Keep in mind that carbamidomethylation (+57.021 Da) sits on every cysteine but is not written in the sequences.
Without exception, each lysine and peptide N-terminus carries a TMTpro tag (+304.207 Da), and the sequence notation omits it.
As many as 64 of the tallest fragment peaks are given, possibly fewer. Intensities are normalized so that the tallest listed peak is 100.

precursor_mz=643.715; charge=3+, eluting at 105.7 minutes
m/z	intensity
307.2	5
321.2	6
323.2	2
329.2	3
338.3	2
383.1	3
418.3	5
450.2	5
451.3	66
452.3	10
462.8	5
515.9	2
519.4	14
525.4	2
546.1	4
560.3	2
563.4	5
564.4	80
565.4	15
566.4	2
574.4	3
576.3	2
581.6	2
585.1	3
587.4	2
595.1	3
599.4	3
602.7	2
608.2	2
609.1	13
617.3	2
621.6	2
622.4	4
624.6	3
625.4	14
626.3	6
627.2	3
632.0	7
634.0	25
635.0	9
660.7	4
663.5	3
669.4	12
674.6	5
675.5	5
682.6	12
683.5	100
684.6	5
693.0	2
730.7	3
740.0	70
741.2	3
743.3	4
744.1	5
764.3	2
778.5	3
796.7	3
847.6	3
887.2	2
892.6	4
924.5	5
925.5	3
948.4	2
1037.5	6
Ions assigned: 451.3 (y1), 564.4 (y2), 663.5 (y3), 778.5 (y4), 892.6 (y5), 418.3 (b1), 924.5 (b5), 1037.5 (b6), 634.0 (b8^2), 683.5 (b9^2), 740.0 (b10^2), 519.4 (b2 or b6^2), 452.3 (y1 iso1), 565.4 (y2 iso1), 925.5 (b5 iso1)
Top candidate: LTYNQINDVIK, very strong, 99%
PTMs: only the fixed ones
Calculated mass: 1928.1228 Da
Explained intensity: 67%
Backbone bonds with an ion: 7 of 10
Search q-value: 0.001
Protein match: SKA complex subunit 1 (SKA1, Q96BD8)
Neutral mass: 1928.123 Da
Order not shown by the fragments: T2-Q5

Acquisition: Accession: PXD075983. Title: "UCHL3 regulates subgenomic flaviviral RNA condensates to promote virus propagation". The sample originates from Homo sapiens. Sample conditions: strain: HEK293; material: streptavidin pulldown of cell lysate; extract: biotinylated proteins (BASU proximity labelling, streptavidin enrichment); mixed conditions: ZIKV sfRNA-BoxB or control RNA motif, Zika virus or mock infection. Cleavage enzyme: trypsin. Fragmentation was carried out by CID, with Q Exactive HF as the instrument. Fragments were measured at unit resolution, so match them within 0.5 m/z.